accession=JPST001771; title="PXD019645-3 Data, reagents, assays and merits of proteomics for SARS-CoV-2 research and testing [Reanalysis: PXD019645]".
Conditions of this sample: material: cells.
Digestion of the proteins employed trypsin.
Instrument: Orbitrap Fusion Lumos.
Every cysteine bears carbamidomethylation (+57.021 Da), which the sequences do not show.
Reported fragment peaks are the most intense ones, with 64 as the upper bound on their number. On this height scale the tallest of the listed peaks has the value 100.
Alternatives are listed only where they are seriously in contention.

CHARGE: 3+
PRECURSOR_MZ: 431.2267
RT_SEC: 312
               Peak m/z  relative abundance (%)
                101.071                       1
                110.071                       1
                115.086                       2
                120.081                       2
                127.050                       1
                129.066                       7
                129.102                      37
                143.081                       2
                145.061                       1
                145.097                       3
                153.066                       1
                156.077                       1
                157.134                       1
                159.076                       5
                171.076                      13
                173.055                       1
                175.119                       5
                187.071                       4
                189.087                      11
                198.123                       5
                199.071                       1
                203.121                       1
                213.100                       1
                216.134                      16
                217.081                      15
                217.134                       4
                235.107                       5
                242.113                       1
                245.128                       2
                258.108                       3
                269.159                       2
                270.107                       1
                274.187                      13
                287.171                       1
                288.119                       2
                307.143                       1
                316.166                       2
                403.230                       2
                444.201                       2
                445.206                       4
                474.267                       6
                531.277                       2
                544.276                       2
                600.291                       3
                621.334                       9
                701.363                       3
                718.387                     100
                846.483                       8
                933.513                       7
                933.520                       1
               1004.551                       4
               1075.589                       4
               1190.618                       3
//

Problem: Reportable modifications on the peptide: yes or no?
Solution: No, none to report.

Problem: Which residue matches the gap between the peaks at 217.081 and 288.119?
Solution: For a gap of 71.038, the match is alanine (A), with residue mass 71.037.

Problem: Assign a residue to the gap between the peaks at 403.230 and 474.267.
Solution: The distance between the peaks is 71.037, which fits the residue mass of alanine (A), 71.037.

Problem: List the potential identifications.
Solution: TDAASKPFAEVR
ID confidence: 99%

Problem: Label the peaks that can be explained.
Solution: {"int. AA-CO": 115.09, "Imm-F": 120.08, "int. AA": 143.08, "int. AS": 159.08, "y1+": 175.12, "int. DA": 187.07, "a2+": 189.09, "int. SK-H2O": 198.12, "b2-H2O+": 199.07, "int. SK": 216.13, "b2+": 217.08, "int. PF-CO": 217.13, "int. PF": 245.13, "int. DAA": 258.11, "int. ASK-H2O": 269.16, "b3-H2O+": 270.11, "y2+": 274.19, "int. ASK": 287.17, "b3+": 288.12, "int. PFA": 316.17, "y3+": 403.23, "int. PFAE": 445.21, "y4+": 474.27, "int. PFAEV": 544.28, "y5+": 621.33, "y6-NH3+": 701.36, "y6+": 718.39, "y7+": 846.48, "y8+": 933.51, "y9+": 1004.55, "y10+": 1075.59, "y11+": 1190.62}

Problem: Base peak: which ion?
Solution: m/z 718.387 corresponds to y6+, i.e. the last 6 residues (PFAEVR), charge 1+.

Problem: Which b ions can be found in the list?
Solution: b2 and b3.